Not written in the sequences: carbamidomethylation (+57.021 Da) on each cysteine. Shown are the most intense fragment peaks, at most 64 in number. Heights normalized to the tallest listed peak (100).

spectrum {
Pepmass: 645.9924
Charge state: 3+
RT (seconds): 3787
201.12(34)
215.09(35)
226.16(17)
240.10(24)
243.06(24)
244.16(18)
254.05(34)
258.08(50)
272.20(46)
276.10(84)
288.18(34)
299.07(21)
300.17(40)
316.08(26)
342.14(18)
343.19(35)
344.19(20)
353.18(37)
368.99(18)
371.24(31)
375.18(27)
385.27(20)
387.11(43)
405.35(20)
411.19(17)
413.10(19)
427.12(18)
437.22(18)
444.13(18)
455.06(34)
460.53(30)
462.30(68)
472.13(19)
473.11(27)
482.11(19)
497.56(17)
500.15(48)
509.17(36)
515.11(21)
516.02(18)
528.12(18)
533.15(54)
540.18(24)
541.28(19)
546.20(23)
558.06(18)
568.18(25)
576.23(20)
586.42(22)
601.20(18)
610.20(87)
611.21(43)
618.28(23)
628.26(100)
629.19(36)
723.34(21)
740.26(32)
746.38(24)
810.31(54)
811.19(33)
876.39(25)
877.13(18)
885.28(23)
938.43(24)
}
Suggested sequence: EIDDILADLQSLTSQM(ox)K
Estimated probability: 99%
Could also be: none in contention
Molecular formula: C81H138N20O32S; Share of listed intensity explained: 29%; Cleavages seen: 8 of 16; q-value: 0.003; Source protein: Chromosome-anchoring protein RacA (racA, P45870); Protein's organism: Bacillus subtilis; Measured neutral mass: 1934.955 Da
Peak annotations:
a2: 215.09
b2: 243.06
y2-H2O: 276.10
b4: 473.11
b9^2: 500.15
y4: 509.17
b5-H2O: 568.18
y5: 610.20
y5 M+1: 611.21
y6: 723.34
y7: 810.31
y7 M+1: 811.19
b8: 885.28
y8: 938.43

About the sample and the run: The material is from Bacillus subtilis subsp. subtilis NCIB 3610 = ATCC 6051 = DSM 10. Recorded for this sample: strain: NCIB 3610; material: pellicle biofilm cells; time: 32 h. Enzyme: trypsin. MS/MS fragmentation: HCD. The fragment scans are low resolution (about ±0.5 m/z).